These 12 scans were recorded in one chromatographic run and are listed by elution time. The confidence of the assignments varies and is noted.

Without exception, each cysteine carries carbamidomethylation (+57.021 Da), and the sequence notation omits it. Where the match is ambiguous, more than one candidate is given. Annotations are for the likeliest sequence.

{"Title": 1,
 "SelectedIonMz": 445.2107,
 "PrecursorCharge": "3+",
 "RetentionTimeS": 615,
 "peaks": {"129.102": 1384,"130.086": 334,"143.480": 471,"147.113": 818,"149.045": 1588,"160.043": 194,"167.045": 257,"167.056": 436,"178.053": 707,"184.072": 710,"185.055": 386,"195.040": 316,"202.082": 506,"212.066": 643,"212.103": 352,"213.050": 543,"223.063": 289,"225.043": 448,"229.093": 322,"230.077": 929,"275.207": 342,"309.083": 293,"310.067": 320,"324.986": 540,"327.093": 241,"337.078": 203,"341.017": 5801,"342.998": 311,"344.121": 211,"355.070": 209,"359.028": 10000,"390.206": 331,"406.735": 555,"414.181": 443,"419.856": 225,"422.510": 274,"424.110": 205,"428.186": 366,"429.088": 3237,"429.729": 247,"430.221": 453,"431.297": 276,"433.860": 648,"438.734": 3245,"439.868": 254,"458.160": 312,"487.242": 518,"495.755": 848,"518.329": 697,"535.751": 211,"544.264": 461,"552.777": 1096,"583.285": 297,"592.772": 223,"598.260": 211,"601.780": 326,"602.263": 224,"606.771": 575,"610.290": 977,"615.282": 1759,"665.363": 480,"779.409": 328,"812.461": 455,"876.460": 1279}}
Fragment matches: 129.10 = y1-H2O | 130.09 = y1-NH3 | 147.11 = y1 | 202.08 = a2 | 212.07 = b2-H2O | 213.05 = b2-NH3 | 230.08 = b2 | 275.21 = y2 | 327.09 = b3-NH3 | 344.12 = b3 | 390.21 = y7++ | 406.74 = y8-CH4SO++ | 429.73 = y8-H2O++ | 430.22 = y8-NH3++ | 431.30 = y4 | 438.73 = y8++ | 458.16 = b4 | 487.24 = y9-NH3++ | 495.76 = y9++ | 518.33 = y5 | 544.26 = y10-NH3++ | 552.78 = y10++ | 601.78 = y11-NH3++ | 602.26 = PNM(ox)SGV internal | 610.29 = y11++ | 665.36 = y6 | 779.41 = y7 | 812.46 = y8-CH4SO | 876.46 = y8
Top hit: NDNNPNM(ox)SGVKK (0.99)
Precursor mass error: +0.8 ppm

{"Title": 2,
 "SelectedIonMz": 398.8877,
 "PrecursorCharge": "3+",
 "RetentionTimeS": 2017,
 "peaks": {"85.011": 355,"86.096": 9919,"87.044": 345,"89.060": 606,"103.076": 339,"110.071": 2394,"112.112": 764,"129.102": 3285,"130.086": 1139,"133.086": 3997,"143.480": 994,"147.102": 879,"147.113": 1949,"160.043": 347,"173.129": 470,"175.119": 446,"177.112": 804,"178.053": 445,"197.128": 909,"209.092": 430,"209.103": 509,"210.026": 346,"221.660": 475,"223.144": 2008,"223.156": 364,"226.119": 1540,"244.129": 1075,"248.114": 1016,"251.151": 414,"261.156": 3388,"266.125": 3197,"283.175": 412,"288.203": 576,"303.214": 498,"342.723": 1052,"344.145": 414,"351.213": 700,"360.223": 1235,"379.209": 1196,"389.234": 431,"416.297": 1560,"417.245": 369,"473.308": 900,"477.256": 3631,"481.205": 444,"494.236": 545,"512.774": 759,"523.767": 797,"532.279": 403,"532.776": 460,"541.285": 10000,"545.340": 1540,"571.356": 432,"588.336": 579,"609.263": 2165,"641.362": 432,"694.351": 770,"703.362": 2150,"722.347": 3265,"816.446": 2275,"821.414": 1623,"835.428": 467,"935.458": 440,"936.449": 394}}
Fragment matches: 86.10 = imm L/I | 110.07 = imm H | 129.10 = y1-H2O | 130.09 = y1-NH3 | 147.11 = y1 | 209.10 = AH internal | 223.16 = HI-CO internal | 244.13 = y2-NH3 | 251.15 = HI internal | 261.16 = y2 | 266.13 = GAH internal | 344.15 = IDD internal | 351.21 = a4 | 360.22 = y3 | 379.21 = b4 | 473.31 = y4 | 477.26 = y8++ | 481.21 = HIDD internal | 512.77 = y9++ | 532.28 = y10-H2O++ | 532.78 = y10-NH3++ | 541.29 = y10++ | 588.34 = y5 | 694.35 = a7 | 703.36 = y6 | 722.35 = b7 | 816.45 = y7 | 835.43 = b8
Top hit: IGAHIDDIVNK (0.99)
Precursor mass error: +0.7 ppm

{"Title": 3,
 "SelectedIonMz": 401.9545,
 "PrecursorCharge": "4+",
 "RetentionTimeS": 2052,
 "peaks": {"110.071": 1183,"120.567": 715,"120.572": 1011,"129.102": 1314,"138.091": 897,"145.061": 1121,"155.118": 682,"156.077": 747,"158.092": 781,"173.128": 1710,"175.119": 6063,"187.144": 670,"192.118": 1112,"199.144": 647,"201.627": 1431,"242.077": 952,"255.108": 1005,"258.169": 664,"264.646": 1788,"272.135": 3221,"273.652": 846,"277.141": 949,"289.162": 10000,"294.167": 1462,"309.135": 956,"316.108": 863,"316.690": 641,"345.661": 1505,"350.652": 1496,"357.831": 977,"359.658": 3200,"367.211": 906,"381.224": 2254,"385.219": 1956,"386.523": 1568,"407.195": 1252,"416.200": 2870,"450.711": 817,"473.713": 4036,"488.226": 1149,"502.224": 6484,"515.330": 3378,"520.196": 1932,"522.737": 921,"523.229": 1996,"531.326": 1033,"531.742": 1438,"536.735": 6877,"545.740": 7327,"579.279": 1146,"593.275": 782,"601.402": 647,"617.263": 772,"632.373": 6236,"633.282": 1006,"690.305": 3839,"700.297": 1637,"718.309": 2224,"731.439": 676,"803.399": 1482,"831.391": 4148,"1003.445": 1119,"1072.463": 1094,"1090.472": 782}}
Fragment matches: 158.09 = y1-NH3 | 175.12 = y1 | 201.63 = y3++ | 258.17 = y4++ | 272.14 = y2-NH3 | 289.16 = y2 | 385.22 = y3-NH3 | 502.22 = b9++ | 515.33 = y4 | 536.74 = b10-H2O++ | 545.74 = b10++ | 593.28 = b11-H2O++ | 1003.45 = b9 | 1072.46 = b10-H2O | 1090.47 = b10
Top hit: EAPYDPSKDSILNR (0.90)
Precursor mass error: +2.9 ppm

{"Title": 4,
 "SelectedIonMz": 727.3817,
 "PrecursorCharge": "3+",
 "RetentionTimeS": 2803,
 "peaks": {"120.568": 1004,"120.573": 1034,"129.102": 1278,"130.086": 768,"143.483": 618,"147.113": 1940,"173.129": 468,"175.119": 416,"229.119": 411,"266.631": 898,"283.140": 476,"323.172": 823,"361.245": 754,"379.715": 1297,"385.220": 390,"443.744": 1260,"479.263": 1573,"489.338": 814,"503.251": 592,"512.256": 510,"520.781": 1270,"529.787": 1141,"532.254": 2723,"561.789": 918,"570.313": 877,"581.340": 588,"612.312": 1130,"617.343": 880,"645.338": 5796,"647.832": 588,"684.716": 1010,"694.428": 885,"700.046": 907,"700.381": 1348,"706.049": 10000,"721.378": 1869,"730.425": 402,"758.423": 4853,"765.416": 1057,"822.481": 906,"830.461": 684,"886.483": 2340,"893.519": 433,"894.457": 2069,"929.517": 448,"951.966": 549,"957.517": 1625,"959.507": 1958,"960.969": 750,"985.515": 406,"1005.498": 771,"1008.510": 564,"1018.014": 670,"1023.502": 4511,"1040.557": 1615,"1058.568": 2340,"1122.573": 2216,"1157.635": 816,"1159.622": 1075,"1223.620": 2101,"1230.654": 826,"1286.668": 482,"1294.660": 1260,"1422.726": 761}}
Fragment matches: 129.10 = y1-H2O | 130.09 = y1-NH3 | 147.11 = y1 | 229.12 = EV internal | 266.63 = b4++ | 323.17 = b5++ | 361.25 = y3 | 379.72 = b6++ | 385.22 = b3 | 443.74 = b7++ | 479.26 = b8++ | 489.34 = y4 | 503.25 = y8-H2O++ | 512.26 = y8++ | 520.78 = b9-H2O++ | 529.79 = b9++ | 532.25 = b4 | 561.79 = y9++ | 570.31 = b10-H2O++ | 581.34 = b5-CH4SO | 612.31 = y10++ | 617.34 = a5 | 645.34 = b5 | 647.83 = y11++ | 694.43 = b6-CH4SO | 706.05 = precursor-CH4SO+++ | 721.38 = precursor-H2O+++ | 730.43 = a6 | 758.42 = b6 | 765.42 = y6 | 822.48 = b7-CH4SO | 830.46 = y7-CH4SO | 886.48 = b7 | 893.52 = b8-CH4SO | 894.46 = y7 | 929.52 = a8 | 951.97 = b16-H2O++ | 957.52 = b8 | 959.51 = y8-CH4SO | 960.97 = b16++ | 1005.50 = y8-H2O | 1008.51 = b17-H2O++ | 1023.50 = y8 | 1040.56 = b9-H2O | 1058.57 = b9 | 1122.57 = y9 | 1157.64 = b10 | 1159.62 = y10-CH4SO | 1223.62 = y10 | 1230.65 = y11-CH4SO | 1286.67 = b11 | 1294.66 = y11 | 1422.73 = y12
Top hit: REVM(ox)LLQATVEEM(ox)EKTIK (0.99)
Precursor mass error: +0.2 ppm

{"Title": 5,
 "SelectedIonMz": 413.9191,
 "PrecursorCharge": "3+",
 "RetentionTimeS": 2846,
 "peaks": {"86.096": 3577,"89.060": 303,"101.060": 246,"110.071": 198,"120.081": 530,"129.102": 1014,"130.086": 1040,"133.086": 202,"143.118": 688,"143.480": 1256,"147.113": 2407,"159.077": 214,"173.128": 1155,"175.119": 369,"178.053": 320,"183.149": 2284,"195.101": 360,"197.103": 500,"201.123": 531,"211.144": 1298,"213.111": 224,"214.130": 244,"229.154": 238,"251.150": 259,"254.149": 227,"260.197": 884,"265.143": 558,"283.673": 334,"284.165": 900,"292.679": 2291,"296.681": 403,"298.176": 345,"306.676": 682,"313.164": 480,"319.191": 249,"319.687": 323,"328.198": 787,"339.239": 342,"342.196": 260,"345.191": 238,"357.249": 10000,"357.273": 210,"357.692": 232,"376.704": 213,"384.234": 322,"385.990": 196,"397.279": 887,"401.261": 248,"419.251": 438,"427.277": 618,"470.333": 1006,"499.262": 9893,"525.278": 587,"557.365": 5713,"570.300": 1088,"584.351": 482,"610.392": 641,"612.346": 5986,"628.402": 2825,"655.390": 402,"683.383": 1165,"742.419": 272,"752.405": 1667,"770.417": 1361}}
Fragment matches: 86.10 = imm L/I | 129.10 = y1-H2O | 130.09 = y1-NH3 | 147.11 = y1 | 159.08 = AS internal | 173.13 = SI-CO internal | 183.15 = IP-CO internal | 197.10 = b2-NH3 | 201.12 = SI internal | 211.14 = IP internal | 214.13 = b2 | 260.20 = y2 | 298.18 = SIP internal | 306.68 = b6++ | 339.24 = y3-H2O | 342.20 = b7++ | 357.25 = y3 | 376.70 = b8-H2O++ | 384.23 = b4 | 470.33 = y4 | 499.26 = b5 | 557.37 = y5 | 584.35 = a6 | 610.39 = y6-H2O | 612.35 = b6 | 628.40 = y6 | 655.39 = a7 | 683.38 = b7 | 742.42 = a8 | 752.41 = b8-H2O | 770.42 = b8
Top hit: GRLGDLASIPIK (0.99)
Precursor mass error: +0.6 ppm

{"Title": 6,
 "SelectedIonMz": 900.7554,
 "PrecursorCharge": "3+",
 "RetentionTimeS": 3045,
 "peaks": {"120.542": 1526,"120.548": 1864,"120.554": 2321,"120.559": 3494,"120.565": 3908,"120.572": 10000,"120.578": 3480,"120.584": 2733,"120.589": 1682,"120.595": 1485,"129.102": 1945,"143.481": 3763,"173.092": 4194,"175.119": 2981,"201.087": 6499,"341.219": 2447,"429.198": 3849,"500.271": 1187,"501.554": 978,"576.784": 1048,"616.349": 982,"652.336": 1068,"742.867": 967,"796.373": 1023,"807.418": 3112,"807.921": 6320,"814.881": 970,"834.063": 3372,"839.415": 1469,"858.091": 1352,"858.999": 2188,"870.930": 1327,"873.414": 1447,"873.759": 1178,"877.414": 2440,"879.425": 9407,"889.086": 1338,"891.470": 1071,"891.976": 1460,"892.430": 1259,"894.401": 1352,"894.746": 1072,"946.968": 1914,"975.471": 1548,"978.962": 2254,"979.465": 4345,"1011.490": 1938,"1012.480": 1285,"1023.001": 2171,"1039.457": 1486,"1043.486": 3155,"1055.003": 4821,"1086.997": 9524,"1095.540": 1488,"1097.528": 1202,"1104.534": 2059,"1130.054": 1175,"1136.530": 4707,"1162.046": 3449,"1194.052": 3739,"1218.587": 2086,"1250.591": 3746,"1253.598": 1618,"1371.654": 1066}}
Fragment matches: 173.09 = a2 | 175.12 = y1 | 201.09 = b2 | 429.20 = b4 | 576.78 = y9++ | 616.35 = y5 | 796.37 = y20+++ | 834.06 = y21+++ | 870.93 = y14++ | 879.43 = precursor-CH4SO+++ | 892.43 = y7 | 894.75 = precursor-H2O+++ | 946.97 = y16-CH4SO++ | 975.47 = y8-CH4SO | 978.96 = y16++ | 979.47 = y16++ M+1 | 1011.49 = y17-CH4SO++ | 1039.46 = y8 | 1043.49 = y17++ | 1055.00 = y18-CH4SO++ | 1087.00 = y18++ | 1104.53 = y19-CH4SO++ | 1136.53 = y19++ | 1162.05 = y20-CH4SO++ | 1194.05 = y20++ | 1218.59 = y21-CH4SO++ | 1250.59 = y21++ | 1253.60 = y10
Top hit: AELDVSESELKDMTIM(ox)M(ox)EQGQKR (0.99)
Precursor mass error: -0.3 ppm

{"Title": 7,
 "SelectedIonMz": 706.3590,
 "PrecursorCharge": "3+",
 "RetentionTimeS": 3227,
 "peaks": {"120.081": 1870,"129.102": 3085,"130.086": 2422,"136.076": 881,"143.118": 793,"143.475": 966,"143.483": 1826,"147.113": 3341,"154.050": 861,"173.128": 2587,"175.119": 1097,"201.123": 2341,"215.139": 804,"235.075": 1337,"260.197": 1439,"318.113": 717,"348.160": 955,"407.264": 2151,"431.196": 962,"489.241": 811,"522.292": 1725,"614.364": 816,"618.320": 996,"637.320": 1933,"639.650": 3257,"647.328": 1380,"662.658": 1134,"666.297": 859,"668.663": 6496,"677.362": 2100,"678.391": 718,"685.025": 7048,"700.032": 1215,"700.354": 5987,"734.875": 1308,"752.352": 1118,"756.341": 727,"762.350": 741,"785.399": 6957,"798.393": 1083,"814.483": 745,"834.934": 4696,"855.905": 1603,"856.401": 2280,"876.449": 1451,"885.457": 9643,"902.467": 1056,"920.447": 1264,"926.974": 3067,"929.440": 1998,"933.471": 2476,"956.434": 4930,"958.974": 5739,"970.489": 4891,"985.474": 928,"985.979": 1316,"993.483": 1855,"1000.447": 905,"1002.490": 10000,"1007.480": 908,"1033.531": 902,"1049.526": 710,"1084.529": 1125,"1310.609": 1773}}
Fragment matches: 120.08 = imm F | 129.10 = y1-H2O | 130.09 = y1-NH3 | 147.11 = y1 | 173.13 = a2 | 201.12 = b2 | 235.08 = SM(ox) internal | 260.20 = y2 | 348.16 = b3 | 407.26 = y3 | 431.20 = b4-H2O | 522.29 = y4 | 637.32 = y5 | 639.65 = y16+++ | 668.66 = y17+++ | 677.36 = y11++ | 685.03 = precursor-CH4SO+++ | 700.35 = precursor-H2O+++ | 734.88 = y12++ | 752.35 = y6 | 785.40 = y13++ | 798.39 = b14++ | 834.93 = y14++ | 855.91 = b15++ | 856.40 = b15++ M+1 | 876.45 = y15-H2O++ | 885.46 = y15++ | 920.45 = b8 | 926.97 = y16-CH4SO++ | 929.44 = b16++ | 956.43 = y8 | 958.97 = y16++ | 970.49 = y17-CH4SO++ | 985.98 = b17++ | 993.48 = y17-H2O++ | 1002.49 = y17++ | 1033.53 = b9 | 1084.53 = y9
Top hit: ISM(ox)TVTDRIKGFDDDFIK (0.99)
Precursor mass error: +1.9 ppm

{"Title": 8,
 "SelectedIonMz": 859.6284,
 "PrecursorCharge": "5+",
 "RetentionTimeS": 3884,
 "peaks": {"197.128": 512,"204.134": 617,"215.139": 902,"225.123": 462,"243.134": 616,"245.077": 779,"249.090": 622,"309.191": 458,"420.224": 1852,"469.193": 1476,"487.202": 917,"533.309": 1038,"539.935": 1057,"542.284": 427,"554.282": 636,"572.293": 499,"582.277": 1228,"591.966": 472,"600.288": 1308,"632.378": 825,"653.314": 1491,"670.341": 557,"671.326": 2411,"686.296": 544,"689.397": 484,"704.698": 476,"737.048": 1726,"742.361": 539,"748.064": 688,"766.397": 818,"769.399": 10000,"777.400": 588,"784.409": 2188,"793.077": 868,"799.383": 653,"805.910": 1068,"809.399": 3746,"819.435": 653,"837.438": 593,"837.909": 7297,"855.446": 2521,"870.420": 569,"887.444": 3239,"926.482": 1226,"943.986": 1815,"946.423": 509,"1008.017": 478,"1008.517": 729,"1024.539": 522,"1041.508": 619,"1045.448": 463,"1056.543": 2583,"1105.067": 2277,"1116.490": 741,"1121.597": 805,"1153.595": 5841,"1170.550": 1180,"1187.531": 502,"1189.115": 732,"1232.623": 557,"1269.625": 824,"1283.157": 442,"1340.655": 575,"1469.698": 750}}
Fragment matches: 204.13 = y2 | 215.14 = a2 | 225.12 = b2-H2O | 243.13 = b2 | 245.08 = ED internal | 249.09 = M(ox)T internal | 420.22 = PPPQ internal | 469.19 = b4-H2O | 487.20 = b4 | 533.31 = PPPQL internal | 539.94 = y14+++ | 572.29 = a5 | 582.28 = b5-H2O | 591.97 = y16+++ | 600.29 = b5 | 632.38 = PPPQLV internal | 653.31 = b6-H2O | 671.33 = b6 | 704.70 = y19+++ | 737.05 = y20+++ | 766.40 = b7-H2O | 769.40 = y21+++ | 777.40 = y14-CH4SO++ | 784.41 = b7 | 793.08 = y22+++ | 805.91 = y15-CH4SO++ | 809.40 = y14++ | 837.44 = b8-H2O | 837.91 = y15++ | 855.45 = b8 | 887.44 = y16++ | 926.48 = b9 | 943.99 = y17++ | 1008.02 = y18++ | 1008.52 = y18++ M+1 | 1024.54 = y19-CH4SO++ | 1041.51 = b10 | 1056.54 = y19++ | 1105.07 = y20++ | 1121.60 = y21-CH4SO++ | 1153.60 = y21++ | 1170.55 = b11 | 1189.12 = y22++ | 1232.62 = y23++ | 1269.63 = b12 | 1283.16 = y24++ | 1340.66 = b13 | 1469.70 = b14
Top hit: ELEDIALAADEVAELM(ox)TSAPPPQLVGPSAEM(ox)REEIQNIGK (0.99)
Precursor mass error: +0.6 ppm

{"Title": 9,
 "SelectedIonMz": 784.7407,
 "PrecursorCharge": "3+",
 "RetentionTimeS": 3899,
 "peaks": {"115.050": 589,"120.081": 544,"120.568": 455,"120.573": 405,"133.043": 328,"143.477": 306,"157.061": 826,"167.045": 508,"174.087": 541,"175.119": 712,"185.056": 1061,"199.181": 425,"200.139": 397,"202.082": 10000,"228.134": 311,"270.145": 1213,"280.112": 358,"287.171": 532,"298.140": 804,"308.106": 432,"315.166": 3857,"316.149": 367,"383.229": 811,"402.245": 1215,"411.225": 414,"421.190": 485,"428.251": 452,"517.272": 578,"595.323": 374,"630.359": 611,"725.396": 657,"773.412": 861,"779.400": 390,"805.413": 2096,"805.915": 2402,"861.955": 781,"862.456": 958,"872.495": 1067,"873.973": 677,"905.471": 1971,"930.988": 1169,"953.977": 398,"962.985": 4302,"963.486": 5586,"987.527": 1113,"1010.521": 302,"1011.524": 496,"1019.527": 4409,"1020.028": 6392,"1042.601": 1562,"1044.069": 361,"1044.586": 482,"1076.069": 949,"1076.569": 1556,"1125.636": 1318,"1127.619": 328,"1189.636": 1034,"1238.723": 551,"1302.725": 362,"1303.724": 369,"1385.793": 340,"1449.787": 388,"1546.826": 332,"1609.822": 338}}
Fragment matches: 120.08 = imm F | 133.04 = imm C(cam) | 174.09 = a2 | 175.12 = y1 | 185.06 = b2-NH3 | 200.14 = NI-CO internal | 202.08 = b2 | 228.13 = NI internal | 280.11 = CF-CO internal | 287.17 = a3 | 298.14 = b3-NH3 | 308.11 = CF internal | 315.17 = b3 | 316.15 = LDS internal | 402.25 = y3 | 411.23 = b4-NH3 | 421.19 = ICF internal | 428.25 = b4 | 517.27 = y4 | 595.32 = y10++ | 630.36 = y5 | 725.40 = y12++ | 773.41 = y13-CH4SO++ | 805.41 = y13++ | 805.92 = y13++ M+1 | 861.96 = y14++ | 862.46 = y14++ M+1 | 872.50 = y7 | 905.47 = y15++ | 930.99 = y16-CH4SO++ | 953.98 = y16-H2O++ | 962.99 = y16++ | 963.49 = y16++ M+1 | 987.53 = y17-CH4SO++ | 1010.52 = y17-H2O++ | 1019.53 = y17++ | 1020.03 = y17++ M+1 | 1042.60 = y9 | 1044.07 = y18-CH4SO++ | 1076.07 = y18++ | 1076.57 = y18++ M+1 | 1125.64 = y10-CH4SO | 1189.64 = y10 | 1238.72 = y11-CH4SO | 1302.73 = y11 | 1303.72 = y11 M+1 | 1385.79 = y12-CH4SO | 1449.79 = y12 | 1609.82 = y13
Top hit: SNILDSICFIM(ox)GINKLDNIR (0.99)
Precursor mass error: +1.1 ppm

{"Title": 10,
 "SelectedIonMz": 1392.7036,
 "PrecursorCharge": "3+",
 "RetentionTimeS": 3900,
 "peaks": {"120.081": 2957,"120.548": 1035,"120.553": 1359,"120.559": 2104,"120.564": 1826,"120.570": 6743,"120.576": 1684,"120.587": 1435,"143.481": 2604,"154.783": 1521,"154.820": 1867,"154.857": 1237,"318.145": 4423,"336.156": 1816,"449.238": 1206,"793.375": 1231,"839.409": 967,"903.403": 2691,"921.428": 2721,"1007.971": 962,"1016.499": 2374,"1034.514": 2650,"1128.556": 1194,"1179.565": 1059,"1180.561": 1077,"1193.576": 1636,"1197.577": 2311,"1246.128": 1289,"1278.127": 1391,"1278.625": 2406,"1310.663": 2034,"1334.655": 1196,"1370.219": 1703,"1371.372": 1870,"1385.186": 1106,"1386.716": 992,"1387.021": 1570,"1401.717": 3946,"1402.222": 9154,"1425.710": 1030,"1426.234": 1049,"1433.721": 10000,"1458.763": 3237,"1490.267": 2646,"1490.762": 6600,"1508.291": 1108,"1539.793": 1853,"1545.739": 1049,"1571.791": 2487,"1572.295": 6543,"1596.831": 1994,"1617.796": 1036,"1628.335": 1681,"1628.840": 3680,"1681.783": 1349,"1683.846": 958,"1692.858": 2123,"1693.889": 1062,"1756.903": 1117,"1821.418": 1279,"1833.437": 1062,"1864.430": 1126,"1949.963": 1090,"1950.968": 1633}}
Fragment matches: 120.08 = imm F | 318.15 = b3-H2O | 336.16 = b3 | 449.24 = b4 | 793.38 = b7 | 839.41 = y8-CH4SO | 903.40 = y8 | 921.43 = b8 | 1016.50 = y9 | 1034.51 = b9 | 1128.56 = y20++ | 1179.57 = b10-H2O | 1180.56 = b10-NH3 | 1197.58 = b10 | 1246.13 = y23-CH4SO++ | 1278.13 = y23++ | 1278.63 = y23++ M+1 | 1310.66 = b11 | 1334.66 = y24++ | 1371.37 = precursor-CH4SO+++ | 1385.19 = y25++ | 1387.02 = precursor-NH3+++ | 1401.72 = y26-CH4SO++ | 1402.22 = y26-CH4SO++ M+1 | 1433.72 = y26++ | 1490.27 = y27++ | 1490.76 = b13-H2O | 1539.79 = y28-CH4SO++ | 1545.74 = y14-CH4SO | 1571.79 = y28++ | 1572.30 = b28-NH3++ | 1628.34 = y29++ | 1628.84 = b29-NH3++ | 1683.85 = y30-NH3++ | 1864.43 = y33++ | 1949.96 = y18-CH4SO | 1950.97 = y18-CH4SO M+1
Top hit: STFLSEQQLYLPTLGIENKPHVAFEM(ox)GLLGNSGM(ox)FFK (0.90)
Precursor mass error: +3.4 ppm

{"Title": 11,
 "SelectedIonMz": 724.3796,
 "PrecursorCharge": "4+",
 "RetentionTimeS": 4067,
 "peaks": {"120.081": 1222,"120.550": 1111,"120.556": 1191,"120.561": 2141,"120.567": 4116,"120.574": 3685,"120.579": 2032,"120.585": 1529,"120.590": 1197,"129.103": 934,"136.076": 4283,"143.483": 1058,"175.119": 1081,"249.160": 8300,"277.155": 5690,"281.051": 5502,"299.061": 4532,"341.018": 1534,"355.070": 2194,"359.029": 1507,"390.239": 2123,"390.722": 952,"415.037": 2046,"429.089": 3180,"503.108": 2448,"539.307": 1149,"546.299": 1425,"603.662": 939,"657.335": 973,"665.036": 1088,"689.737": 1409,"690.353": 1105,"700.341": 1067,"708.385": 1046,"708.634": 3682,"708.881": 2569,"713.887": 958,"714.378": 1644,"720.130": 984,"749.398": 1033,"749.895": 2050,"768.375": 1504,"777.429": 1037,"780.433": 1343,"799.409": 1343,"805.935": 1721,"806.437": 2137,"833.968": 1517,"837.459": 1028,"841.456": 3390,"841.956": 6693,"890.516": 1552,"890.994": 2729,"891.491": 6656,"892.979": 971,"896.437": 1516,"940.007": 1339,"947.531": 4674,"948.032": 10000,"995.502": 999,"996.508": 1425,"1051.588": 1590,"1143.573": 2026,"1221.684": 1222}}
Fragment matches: 175.12 = y1 | 390.72 = b7++ | 546.30 = y5 | 657.34 = y12++ | 708.39 = precursor-CH4SO++++ | 720.13 = precursor-NH3++++ | 780.43 = b7
Top hit: RPIEANVINKLWM(ox)IALDMSHGINSR (0.45) / RPIEANVINKLWMIALDM(ox)SHGINSR (0.15) / anything else (0.40)
The doubt is over which residue is modified.

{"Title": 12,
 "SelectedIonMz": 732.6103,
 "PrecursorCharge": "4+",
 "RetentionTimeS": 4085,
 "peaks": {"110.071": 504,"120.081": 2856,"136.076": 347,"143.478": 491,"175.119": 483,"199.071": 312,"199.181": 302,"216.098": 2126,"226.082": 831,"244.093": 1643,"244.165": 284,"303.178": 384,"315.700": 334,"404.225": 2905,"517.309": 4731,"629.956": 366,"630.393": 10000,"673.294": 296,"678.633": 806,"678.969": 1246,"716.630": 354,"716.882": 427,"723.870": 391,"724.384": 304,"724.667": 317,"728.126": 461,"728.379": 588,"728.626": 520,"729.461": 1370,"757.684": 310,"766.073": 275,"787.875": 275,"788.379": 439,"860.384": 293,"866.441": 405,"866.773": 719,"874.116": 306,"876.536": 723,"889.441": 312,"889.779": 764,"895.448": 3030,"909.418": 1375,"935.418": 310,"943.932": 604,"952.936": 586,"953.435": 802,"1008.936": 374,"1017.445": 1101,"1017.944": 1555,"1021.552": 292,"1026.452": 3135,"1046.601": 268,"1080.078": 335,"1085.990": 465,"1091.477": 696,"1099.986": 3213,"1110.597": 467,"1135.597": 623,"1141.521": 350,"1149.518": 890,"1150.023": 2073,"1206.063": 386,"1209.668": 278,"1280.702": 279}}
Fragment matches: 110.07 = imm H | 120.08 = imm F | 175.12 = y1 | 216.10 = a2 | 226.08 = b2-H2O | 244.09 = b2 | 303.18 = y2 | 315.70 = y5++ | 404.23 = y3 | 517.31 = y4 | 630.39 = y5 | 729.46 = y6 | 766.07 = y20+++ | 866.44 = y23+++ | 866.77 = y23+++ M+1 | 876.54 = y7 | 895.45 = y24+++ | 909.42 = b17++ | 943.93 = b18-H2O++ | 952.94 = b18++ | 953.44 = b18++ M+1 | 1017.45 = b19-H2O++ | 1017.94 = b19-NH3++ | 1026.45 = b19++ | 1046.60 = y9-CH4SO | 1080.08 = y19++ | 1091.48 = b20-NH3++ | 1099.99 = b20++ | 1110.60 = y9 | 1149.52 = b21++ | 1150.02 = b21++ M+1 | 1206.06 = b22++ | 1209.67 = y10 | 1280.70 = y11
Top hit: NESGEDHSVDVELVHAVSM(ox)FVILTQR (0.99)
Precursor mass error: -0.3 ppm

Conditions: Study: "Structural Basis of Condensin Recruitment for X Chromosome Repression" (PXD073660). Sample source (organism): Caenorhabditis elegans. Conditions of this sample: treatment: BS3 cross-linking; dose: 0.5 mM BS3; extract: in-gel trypsin digest of cross-linked bands. The protein sample was treated with trypsin for digestion. Measured on Orbitrap Ascend.